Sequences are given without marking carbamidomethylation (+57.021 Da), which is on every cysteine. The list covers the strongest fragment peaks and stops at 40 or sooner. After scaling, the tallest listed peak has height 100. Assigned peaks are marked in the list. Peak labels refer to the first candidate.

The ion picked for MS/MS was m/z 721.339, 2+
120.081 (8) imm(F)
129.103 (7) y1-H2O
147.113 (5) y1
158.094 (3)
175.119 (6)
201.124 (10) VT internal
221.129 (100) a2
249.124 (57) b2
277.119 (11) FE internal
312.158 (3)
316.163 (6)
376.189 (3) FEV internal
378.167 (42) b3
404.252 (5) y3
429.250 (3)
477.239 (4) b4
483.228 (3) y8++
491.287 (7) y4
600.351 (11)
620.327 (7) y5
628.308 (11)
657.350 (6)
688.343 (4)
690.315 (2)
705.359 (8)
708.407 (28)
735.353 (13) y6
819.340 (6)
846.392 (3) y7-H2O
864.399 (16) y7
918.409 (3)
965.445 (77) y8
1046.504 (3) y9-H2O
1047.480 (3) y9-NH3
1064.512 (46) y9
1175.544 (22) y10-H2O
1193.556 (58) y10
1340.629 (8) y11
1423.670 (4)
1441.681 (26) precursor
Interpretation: TFEVTEDESKEK, 99%
PTMs: none
Calculated monoisotopic mass: 1440.6620 Da
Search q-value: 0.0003
Observed mass: 1440.663 Da

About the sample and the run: Derived from Enterobacter cloacae. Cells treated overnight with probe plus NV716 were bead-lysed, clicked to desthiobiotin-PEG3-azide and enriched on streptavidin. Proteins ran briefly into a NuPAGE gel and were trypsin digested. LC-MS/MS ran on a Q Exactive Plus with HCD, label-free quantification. Sample details: strain: ATCC 23355; material: cell lysate; extract: streptavidin enrichment of click-labelled proteins. Proteolytic enzyme: trypsin. Note that the instrument was Q Exactive Plus. These are deconvoluted peaks, so an ion of higher charge, the precursor included, can appear at its 1+ m/z.